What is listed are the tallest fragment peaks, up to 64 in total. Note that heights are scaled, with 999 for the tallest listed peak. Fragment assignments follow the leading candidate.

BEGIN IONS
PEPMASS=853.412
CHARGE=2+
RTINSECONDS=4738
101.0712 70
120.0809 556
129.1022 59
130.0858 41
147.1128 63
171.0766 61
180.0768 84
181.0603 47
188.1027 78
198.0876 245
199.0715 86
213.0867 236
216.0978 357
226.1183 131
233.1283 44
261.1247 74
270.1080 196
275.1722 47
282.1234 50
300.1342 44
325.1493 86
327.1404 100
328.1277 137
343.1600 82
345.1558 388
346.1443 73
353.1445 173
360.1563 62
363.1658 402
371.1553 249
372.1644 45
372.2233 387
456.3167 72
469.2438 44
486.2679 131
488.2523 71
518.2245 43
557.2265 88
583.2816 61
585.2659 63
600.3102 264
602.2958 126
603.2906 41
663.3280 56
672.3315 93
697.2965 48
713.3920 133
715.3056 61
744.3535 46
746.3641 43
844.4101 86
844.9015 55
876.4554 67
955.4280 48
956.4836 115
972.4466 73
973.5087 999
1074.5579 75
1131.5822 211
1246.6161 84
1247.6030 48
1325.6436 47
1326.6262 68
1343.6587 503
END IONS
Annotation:
y1 +K	147.1128
y2 +Q	275.1722
y3 +P	372.2233
y4 +N	486.2679
y5 +N	600.3102
y6 +I	713.3920
y7 +Y	876.4554
y8 +P	973.5087
y9 +T	1074.5579
y10 +G	1131.5822
y11 +D	1246.6161
y12 +P	1343.6587
y12^2	672.3315
b2 +QS	216.0978
b3 +F	363.1658
y1-H2O	129.1022
y1-NH3	130.0858
y4-NH3	469.2438
y5-NH3	583.2816
y8-NH3	956.4836
y12-H2O	1325.6436
y12-NH3	1326.6262
y12-H2O^2	663.3280
b2-H2O	198.0876
b2-NH3	199.0715
b3-H2O	345.1558
b3-NH3	346.1443
b7-H2O	715.3056
a1	101.0712
a2	188.1027
precursor-H2O^2	844.4101
precursor-NH3^2	844.9015
int PD	213.0867
int PQ	226.1183
int PY-CO	233.1283
int PY	261.1247
int PDG	270.1080
int FPD	360.1563
int PDGT	371.1553
int PYIN	488.2523
int PYINN	602.2958
imm(F)	120.0809
Leading candidate: QSFPDGTPYINNPQK
Conf.: very strong
Modified residues: none
Chemical formula: C76H112N20O25
Monoisotopic mass: 1704.8107 Da
Matched intensity: 83%
Bonds covered: 13 of 14

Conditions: Sample from Dreissena rostriformis bugensis. Sample details: material: digestive gland. Proteolytic enzyme: trypsin. Mass spectrometer used: Q Exactive HF-X.